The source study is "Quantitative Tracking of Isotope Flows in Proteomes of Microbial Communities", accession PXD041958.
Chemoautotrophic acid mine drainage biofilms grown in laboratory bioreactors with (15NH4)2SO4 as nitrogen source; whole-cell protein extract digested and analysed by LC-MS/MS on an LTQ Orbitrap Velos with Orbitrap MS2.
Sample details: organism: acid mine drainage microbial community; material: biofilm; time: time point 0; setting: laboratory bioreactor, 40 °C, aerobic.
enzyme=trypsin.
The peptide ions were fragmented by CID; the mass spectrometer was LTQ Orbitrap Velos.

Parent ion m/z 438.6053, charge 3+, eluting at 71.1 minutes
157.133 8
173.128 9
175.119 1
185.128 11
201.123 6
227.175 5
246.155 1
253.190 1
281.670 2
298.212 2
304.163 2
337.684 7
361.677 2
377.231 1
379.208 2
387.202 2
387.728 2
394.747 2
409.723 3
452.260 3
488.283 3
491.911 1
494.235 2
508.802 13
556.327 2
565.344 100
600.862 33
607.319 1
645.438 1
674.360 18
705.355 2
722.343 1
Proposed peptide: IALIDSALEIKK - strong
Mods: none; Calculated monoisotopic mass: 1312.7966 Da; Backbone bonds with an ion: 5 of 11; Observed mass: 1312.794 Da; Order taken from the database: S6-K12
Annotated peaks: 394.747 = y7(2+); 452.260 = y8(2+); 508.802 = y9(2+); 565.344 = y10(2+); 377.231 = y10(3+); 600.862 = y11(2+); 185.128 = b2; 298.212 = b3; 157.133 = a2; 227.175 = int LI